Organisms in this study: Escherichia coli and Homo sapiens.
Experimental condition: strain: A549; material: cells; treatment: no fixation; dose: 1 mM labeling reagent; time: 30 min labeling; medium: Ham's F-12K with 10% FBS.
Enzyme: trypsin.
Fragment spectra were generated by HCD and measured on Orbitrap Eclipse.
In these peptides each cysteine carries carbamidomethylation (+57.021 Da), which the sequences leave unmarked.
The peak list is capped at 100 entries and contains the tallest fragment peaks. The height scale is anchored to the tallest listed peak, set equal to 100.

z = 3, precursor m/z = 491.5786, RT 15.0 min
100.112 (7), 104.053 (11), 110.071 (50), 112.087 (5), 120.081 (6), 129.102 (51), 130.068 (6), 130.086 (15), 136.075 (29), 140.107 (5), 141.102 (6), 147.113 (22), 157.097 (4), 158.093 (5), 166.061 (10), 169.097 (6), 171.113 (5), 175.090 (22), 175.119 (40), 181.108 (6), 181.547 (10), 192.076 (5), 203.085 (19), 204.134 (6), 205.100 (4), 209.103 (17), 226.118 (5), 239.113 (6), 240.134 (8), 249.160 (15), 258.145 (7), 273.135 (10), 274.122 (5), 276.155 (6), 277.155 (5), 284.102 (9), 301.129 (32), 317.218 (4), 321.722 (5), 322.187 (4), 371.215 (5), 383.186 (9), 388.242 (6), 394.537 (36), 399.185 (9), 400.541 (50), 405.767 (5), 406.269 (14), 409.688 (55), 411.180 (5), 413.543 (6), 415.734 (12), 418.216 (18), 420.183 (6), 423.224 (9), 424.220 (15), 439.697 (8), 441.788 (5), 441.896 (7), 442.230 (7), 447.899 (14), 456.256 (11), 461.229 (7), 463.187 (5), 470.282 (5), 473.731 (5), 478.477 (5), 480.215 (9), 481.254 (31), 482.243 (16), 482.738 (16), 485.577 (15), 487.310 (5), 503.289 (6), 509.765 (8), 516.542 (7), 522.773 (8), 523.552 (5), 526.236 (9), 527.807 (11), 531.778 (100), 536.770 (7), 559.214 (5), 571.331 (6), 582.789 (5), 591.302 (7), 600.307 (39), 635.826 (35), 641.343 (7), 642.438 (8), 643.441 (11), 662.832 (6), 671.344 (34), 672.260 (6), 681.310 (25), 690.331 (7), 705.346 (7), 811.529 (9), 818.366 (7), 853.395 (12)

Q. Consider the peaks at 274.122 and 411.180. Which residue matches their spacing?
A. gap=137.058; residue=histidine (H); residue mass=137.059

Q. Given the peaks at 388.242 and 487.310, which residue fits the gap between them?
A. The separation is 99.068, consistent with valine (V) at residue mass 99.068.

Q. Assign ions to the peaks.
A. 175.119 -> y1+ +R; 388.242 -> y3+ +GR; 487.310 -> y4+ +V; 415.734 -> y8++; 481.254 -> y9++ +M; 531.778 -> y10++ +T; 600.307 -> y11++ +H; 400.541 -> y11+++; 635.826 -> y12++ +A; 424.220 -> y12+++; 671.344 -> y13++ +A; 447.899 -> y13+++; 203.085 -> b2+ +MA; 274.122 -> b3+ +A; 411.180 -> b4+ +H; 158.093 -> y1-NH3+; 371.215 -> y3-NH3+; 470.282 -> y4-NH3+; 571.331 -> y5-NH3+; 522.773 -> y10-H2O++; 591.302 -> y11-H2O++; 662.832 -> y13-NH3++; 175.090 -> a2+; 383.186 -> a4+; 485.577 -> precursor-H2O+++; 240.134 -> TVG-H2O internal; 258.145 -> TVG internal; 104.053 -> imm M; 110.071 -> imm H; 112.087 -> imm R-NH3

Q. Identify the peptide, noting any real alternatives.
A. MAAHTMGNATVGRR (prob. 99%)